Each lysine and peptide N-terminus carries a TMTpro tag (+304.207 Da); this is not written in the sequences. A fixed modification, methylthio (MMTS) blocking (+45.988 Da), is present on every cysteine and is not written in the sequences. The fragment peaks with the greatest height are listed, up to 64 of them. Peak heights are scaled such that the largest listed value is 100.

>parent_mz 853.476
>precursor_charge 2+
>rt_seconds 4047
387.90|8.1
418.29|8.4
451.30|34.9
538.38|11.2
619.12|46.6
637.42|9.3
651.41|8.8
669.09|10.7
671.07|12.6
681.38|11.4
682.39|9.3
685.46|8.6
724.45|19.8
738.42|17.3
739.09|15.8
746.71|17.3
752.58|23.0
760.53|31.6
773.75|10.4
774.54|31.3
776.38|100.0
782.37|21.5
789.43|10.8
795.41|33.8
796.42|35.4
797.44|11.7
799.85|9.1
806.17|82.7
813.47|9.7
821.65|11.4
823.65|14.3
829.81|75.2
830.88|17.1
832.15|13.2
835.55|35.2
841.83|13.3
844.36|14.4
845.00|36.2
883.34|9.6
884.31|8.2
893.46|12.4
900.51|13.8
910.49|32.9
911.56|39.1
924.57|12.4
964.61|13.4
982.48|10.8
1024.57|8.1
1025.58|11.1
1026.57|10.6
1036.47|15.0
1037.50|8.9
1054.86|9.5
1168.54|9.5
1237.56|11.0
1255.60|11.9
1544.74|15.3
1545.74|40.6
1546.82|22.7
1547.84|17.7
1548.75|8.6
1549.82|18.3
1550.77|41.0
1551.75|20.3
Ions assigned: y1 = 451.30 | y3 = 637.42 | b4-H2O = 651.41 | b4 = 669.09 | y4 = 724.45 | b5 = 782.37 | y5 = 823.65 | precursor-H2O 2+ = 844.36 | b6 = 883.34 | y6 = 924.57 | b7-H2O = 964.61 | b7 = 982.48 | b10-H2O = 1237.56 | b10 = 1255.60
Top hit: CSGALTVSSVK, 0.98
Molecular formula: C60[13C]14H130N14[15N]4O22S2 | Explained intensity: 15% | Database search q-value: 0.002 | Organism: Homo sapiens | Measured neutral mass: 1704.937 Da | Order taken from the database: C1-A4, S9-V10

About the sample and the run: The biological source of the sample is Homo sapiens. Recorded for this sample: strain: neuroblastoma cell line expressing inducible ALK-BirA*; material: cells; extract: streptavidin pull-down of biotinylated proteins. Proteolysis: trypsin. Acquisition: CID on Orbitrap Fusion Lumos. Expect fragment mass errors of up to 0.5 m/z.